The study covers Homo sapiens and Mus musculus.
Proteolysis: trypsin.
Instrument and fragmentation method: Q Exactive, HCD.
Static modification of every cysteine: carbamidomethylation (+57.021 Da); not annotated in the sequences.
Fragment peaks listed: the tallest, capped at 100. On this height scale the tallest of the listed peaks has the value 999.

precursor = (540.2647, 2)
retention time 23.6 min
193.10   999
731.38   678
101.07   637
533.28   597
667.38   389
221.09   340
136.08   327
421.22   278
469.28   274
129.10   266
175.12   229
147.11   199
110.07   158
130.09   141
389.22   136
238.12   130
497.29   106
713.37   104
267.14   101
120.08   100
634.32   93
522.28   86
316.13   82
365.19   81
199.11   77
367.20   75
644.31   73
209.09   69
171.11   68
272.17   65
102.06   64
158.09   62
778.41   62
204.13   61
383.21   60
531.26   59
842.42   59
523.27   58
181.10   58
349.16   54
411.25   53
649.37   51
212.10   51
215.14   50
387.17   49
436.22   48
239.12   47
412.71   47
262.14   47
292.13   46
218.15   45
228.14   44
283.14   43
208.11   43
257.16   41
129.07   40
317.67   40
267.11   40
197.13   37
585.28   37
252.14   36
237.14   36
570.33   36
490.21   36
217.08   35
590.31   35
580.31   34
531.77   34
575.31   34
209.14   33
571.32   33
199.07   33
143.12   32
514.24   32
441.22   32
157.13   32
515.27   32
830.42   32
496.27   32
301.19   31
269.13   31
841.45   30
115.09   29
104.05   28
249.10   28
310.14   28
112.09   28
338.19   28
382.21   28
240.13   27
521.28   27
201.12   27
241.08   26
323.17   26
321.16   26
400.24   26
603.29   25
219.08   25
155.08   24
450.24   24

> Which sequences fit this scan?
{"GYQPTPAM[+15.9949]AK": 0.99}

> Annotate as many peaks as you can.
Imm-Q: 101.07
Imm-M: 104.05
y1-H2O: 129.10
y1-NH3: 130.09
Imm-Y: 136.08
y1: 147.11
internal-PT-CO: 171.11
internal-PT-H2O: 181.10
a2: 193.10
internal-PT: 199.11
y2-NH3: 201.12
y2: 218.15
internal-AM[+15.9949]: 219.08
b2: 221.09
y5 2+: 267.14
internal-YQ: 292.13
y3-CH4SO: 301.19
internal-PAM[+15.9949]: 316.13
y6 2+: 317.67
a3: 321.16
b3: 349.16
y3: 365.19
internal-PTPA: 367.20
internal-PAM[+15.9949]A: 387.17
y8-H2O 2+: 421.22
y4: 436.22
y5-CH4SO: 469.28
precursor-H2O 2+: 531.26
y5: 533.28
y6: 634.32
b6: 644.31
y7-CH4SO: 667.38
y7-H2O: 713.37
y7: 731.38
y8-NH3: 842.42

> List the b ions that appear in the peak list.
b2, b3 and b6.